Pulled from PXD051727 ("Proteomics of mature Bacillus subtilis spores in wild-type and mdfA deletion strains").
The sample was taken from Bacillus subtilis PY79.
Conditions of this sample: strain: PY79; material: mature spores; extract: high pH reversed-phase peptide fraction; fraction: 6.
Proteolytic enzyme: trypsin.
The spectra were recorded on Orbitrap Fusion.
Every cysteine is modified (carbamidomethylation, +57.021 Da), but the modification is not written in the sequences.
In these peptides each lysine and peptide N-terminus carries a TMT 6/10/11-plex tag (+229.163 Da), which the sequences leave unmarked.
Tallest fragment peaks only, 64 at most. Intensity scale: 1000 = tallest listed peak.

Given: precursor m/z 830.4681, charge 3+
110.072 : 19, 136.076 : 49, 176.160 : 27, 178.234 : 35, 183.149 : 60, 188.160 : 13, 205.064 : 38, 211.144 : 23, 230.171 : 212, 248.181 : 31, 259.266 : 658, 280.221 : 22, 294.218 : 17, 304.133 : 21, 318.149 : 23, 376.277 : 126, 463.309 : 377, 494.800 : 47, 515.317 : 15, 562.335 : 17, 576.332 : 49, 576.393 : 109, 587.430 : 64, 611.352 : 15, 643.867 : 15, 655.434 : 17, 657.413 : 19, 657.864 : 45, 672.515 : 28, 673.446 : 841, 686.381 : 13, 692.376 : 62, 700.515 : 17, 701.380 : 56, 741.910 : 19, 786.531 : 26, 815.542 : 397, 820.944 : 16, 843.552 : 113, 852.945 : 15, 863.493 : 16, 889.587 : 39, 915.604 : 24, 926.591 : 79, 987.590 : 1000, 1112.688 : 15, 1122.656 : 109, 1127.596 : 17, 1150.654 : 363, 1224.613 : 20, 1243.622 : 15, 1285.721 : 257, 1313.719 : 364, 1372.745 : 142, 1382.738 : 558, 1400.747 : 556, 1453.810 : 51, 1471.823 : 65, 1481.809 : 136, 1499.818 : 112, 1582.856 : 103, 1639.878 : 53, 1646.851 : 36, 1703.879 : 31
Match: KIDGDYYSVM[+15.9949]GLPISK (about even); or KIDGDYYSVM[+15.9949]GIPISK (about even)
Observed mass: 2488.382 Da
Annotation, taking the likeliest candidate:
* 376.277 = y1
* 463.309 = y2
* 576.393 = y3
* 673.446 = y4
* 786.531 = y5
* 843.552 = y6
* 587.430 = b1
* 294.218 = b1++
* 700.515 = b2
* 815.542 = b3
* 987.590 = b5
* 1150.654 = b6
* 1313.719 = b7
* 1400.747 = b8
* 1499.818 = b9
* 1646.851 = b10
* 1703.879 = b11
* 655.434 = y4-H2O
* 926.591 = y7-CH4SO
* 1112.688 = y9-CH4SO
* 1382.738 = b8-H2O
* 1481.809 = b9-H2O
* 1582.856 = b10-CH4SO
* 1639.878 = b11-CH4SO
* 672.515 = a2
* 1122.656 = a6
* 1285.721 = a7
* 1471.823 = a9
* 183.149 = int(LP-CO)
* 205.064 = int(M[+15.9949]G)
* 211.144 = int(LP)
* 304.133 = int(VM[+15.9949]G)
* 318.149 = int(M[+15.9949]GL)
* 136.076 = immonium Y
* 230.171 = whole tag